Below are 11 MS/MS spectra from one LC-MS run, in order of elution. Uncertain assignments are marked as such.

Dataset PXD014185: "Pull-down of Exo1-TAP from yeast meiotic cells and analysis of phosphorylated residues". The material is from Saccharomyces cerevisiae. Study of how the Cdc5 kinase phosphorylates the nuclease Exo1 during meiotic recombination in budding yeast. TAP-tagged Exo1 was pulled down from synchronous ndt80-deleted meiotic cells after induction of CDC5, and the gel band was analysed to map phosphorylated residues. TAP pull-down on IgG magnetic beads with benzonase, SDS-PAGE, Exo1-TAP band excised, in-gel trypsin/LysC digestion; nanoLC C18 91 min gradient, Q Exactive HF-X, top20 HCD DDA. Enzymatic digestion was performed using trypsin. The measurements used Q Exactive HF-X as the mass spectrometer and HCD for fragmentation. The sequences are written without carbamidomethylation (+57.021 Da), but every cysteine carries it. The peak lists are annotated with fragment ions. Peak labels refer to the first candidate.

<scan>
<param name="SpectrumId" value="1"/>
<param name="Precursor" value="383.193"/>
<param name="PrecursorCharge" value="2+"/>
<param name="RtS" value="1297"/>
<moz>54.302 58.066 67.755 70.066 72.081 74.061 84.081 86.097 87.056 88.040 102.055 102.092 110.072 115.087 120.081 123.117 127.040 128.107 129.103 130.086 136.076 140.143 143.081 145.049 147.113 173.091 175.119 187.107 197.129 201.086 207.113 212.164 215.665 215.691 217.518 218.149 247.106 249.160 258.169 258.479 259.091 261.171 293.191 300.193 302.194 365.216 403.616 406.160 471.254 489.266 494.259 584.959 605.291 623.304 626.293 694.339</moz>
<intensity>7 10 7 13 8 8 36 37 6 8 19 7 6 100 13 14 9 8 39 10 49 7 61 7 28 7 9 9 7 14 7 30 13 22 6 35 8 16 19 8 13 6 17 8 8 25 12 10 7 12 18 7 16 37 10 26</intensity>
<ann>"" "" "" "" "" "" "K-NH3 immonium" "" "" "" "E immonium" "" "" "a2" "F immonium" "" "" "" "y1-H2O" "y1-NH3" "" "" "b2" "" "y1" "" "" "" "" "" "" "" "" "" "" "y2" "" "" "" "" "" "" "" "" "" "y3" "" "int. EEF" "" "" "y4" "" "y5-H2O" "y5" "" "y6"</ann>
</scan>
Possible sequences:
1. AAEEFAK	99%
Theoretical neutral mass: 764.3705 Da; Intensity explained: 49%

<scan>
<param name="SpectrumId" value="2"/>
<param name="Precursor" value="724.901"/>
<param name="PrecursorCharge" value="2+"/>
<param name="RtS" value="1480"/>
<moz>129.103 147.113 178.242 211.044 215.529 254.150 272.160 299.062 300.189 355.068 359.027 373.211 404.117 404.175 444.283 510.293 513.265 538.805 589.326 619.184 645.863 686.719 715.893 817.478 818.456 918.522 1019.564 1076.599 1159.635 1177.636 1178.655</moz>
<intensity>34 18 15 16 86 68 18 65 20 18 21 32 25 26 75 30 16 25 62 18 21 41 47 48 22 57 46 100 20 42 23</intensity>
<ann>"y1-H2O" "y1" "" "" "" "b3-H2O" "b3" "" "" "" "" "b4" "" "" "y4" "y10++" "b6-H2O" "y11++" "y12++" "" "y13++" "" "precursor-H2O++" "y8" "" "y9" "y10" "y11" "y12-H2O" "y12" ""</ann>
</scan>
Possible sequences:
1. ASLTGTTGSTKPTVK	99%
Theoretical neutral mass: 1447.7882 Da; Intensity explained: 66%

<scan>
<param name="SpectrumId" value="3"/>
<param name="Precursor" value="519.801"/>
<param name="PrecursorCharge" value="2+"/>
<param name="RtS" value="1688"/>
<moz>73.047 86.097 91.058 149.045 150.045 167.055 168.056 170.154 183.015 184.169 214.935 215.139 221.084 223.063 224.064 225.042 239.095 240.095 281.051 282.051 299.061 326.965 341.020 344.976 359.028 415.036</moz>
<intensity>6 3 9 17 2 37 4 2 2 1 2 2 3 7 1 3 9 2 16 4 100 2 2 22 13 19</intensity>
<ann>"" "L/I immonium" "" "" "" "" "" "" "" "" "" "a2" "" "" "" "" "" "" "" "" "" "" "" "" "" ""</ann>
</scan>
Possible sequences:
1. LENLHVVSK	60%

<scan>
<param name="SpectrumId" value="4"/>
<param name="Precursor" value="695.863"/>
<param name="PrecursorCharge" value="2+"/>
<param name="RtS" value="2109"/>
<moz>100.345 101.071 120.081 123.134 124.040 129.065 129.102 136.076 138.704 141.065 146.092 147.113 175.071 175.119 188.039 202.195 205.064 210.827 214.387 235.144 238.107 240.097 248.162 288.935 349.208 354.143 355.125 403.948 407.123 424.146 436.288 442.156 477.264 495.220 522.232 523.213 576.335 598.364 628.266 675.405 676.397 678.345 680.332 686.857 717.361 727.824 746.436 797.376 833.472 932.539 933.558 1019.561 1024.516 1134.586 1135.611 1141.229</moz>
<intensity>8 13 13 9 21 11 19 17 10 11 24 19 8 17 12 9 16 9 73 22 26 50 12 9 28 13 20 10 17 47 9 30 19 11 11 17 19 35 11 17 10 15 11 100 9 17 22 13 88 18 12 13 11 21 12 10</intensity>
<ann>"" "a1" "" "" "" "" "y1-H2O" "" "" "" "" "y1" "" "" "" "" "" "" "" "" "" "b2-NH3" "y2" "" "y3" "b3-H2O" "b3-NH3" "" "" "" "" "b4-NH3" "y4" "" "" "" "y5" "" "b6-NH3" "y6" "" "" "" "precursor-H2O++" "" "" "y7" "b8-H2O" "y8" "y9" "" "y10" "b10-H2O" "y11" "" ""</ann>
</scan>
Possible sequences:
1. QQDSVSAVVQTTK	99%
Theoretical neutral mass: 1389.7100 Da; Intensity explained: 49%

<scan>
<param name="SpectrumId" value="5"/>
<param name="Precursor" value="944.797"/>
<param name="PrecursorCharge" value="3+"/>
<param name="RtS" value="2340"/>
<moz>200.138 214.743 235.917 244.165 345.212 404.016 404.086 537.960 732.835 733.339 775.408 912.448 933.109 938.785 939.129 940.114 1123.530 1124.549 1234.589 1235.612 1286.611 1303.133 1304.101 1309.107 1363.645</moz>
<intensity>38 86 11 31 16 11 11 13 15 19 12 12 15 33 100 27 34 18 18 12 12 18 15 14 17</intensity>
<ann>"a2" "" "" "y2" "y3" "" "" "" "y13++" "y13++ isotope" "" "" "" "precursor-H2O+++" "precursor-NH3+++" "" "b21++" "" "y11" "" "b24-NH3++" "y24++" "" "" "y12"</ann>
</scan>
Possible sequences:
1. QVGSSKPEVIDLDTESDQESTNKTPK	90%
Theoretical neutral mass: 2831.3672 Da; Intensity explained: 58%

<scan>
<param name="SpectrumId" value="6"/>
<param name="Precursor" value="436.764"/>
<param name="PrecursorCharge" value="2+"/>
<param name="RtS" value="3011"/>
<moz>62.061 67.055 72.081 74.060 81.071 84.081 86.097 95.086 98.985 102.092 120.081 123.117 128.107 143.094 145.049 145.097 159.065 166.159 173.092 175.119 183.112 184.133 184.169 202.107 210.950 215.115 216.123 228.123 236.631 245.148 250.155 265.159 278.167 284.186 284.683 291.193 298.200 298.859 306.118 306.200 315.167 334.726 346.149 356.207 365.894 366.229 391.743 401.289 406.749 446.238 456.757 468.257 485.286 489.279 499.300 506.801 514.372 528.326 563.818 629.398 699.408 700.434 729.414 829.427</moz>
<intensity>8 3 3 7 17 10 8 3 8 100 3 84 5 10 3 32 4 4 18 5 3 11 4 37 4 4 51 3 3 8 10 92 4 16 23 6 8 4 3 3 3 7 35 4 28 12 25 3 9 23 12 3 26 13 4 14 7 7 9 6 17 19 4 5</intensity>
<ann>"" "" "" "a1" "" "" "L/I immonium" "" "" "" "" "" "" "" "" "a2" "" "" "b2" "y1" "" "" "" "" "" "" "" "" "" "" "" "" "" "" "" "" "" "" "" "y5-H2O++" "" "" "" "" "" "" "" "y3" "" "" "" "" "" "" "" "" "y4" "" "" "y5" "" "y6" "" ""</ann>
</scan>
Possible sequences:
1. TAADILLR	90%
Theoretical neutral mass: 871.5127 Da; Intensity explained: 12%

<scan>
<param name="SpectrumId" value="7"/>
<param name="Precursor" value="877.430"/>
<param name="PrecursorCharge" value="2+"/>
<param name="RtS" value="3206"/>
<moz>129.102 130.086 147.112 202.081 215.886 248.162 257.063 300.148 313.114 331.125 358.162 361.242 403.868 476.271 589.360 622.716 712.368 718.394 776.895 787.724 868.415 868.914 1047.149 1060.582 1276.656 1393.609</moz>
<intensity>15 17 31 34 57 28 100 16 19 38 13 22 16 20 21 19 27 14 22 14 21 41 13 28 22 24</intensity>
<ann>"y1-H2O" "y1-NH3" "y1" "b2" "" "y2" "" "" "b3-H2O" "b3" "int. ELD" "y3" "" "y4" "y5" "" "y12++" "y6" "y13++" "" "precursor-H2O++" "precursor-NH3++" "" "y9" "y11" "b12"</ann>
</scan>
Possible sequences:
1. NSEFSEKDVELDLTK	99%
Theoretical neutral mass: 1752.8418 Da; Intensity explained: 66%

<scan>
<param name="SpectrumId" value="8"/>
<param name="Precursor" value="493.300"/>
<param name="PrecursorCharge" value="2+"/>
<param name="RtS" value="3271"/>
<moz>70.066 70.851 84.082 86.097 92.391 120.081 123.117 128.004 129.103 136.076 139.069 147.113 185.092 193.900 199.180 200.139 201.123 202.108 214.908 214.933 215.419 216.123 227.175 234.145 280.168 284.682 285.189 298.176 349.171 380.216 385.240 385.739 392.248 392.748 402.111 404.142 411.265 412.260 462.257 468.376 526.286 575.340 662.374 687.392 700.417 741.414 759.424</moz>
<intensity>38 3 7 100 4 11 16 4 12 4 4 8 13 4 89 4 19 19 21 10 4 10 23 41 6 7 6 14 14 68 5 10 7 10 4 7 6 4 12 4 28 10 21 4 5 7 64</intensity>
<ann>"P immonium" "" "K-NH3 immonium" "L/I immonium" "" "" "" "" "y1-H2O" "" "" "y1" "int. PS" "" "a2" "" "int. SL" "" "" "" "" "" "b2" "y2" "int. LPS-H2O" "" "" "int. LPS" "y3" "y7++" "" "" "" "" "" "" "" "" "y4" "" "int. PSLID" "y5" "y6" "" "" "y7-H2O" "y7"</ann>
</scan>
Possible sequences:
1. ILPSLIDSK	99%
Theoretical neutral mass: 984.5855 Da; Intensity explained: 75%

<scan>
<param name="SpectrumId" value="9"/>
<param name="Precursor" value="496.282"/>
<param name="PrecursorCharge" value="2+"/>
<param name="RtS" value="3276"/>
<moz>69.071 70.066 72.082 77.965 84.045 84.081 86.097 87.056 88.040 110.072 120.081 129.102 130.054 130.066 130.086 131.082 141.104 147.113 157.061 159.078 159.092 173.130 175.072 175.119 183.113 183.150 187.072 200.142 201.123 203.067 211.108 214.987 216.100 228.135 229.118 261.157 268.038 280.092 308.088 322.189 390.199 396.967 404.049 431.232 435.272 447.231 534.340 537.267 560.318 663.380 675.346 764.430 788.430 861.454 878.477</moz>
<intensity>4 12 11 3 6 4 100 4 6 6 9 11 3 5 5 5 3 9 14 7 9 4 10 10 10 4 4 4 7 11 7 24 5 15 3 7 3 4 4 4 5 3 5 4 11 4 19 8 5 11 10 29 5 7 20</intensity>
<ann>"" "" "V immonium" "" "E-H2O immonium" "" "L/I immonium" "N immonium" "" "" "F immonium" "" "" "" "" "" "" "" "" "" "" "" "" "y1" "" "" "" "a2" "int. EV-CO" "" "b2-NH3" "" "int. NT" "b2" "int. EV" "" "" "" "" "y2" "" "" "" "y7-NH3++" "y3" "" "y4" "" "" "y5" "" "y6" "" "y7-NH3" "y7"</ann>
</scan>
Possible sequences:
1. INTEVLFR	99%
Theoretical neutral mass: 990.5498 Da; Intensity explained: 55%

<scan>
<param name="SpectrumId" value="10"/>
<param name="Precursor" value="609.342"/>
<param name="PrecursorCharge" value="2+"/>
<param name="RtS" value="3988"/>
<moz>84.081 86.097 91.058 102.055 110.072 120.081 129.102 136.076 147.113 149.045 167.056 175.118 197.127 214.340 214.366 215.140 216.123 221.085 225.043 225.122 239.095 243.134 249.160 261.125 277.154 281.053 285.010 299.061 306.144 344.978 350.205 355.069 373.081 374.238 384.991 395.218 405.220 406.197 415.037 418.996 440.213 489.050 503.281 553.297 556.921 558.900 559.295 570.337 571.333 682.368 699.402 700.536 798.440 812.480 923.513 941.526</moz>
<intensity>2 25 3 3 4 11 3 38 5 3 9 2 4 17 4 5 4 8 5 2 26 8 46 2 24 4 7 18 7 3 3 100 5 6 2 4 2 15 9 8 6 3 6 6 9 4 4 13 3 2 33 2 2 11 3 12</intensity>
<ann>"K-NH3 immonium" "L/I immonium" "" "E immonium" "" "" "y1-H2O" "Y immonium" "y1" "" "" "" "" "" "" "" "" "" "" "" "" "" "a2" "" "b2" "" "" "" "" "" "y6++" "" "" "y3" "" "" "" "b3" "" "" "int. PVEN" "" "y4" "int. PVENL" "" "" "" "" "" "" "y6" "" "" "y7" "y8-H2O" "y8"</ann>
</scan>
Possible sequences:
1. YLELPVENLK	99%
Theoretical neutral mass: 1216.6703 Da; Intensity explained: 43%

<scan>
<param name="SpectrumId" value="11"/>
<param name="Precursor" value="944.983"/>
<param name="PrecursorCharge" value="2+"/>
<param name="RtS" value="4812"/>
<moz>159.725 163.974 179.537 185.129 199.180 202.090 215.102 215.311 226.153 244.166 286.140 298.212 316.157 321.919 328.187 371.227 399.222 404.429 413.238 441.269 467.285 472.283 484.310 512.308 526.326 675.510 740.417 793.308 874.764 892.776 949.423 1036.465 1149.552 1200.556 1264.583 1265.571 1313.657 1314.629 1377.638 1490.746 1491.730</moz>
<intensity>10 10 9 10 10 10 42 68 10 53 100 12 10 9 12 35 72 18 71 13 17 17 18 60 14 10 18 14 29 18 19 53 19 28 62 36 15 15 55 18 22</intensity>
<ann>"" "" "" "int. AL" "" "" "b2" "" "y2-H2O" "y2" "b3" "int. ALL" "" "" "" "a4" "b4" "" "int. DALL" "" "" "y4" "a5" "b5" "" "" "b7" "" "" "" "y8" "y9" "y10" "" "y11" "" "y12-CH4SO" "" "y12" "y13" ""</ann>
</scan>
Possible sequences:
1. VDALLIDISSNM(+15.99)EDLPK	99%
Theoretical neutral mass: 1887.9499 Da; Intensity explained: 66%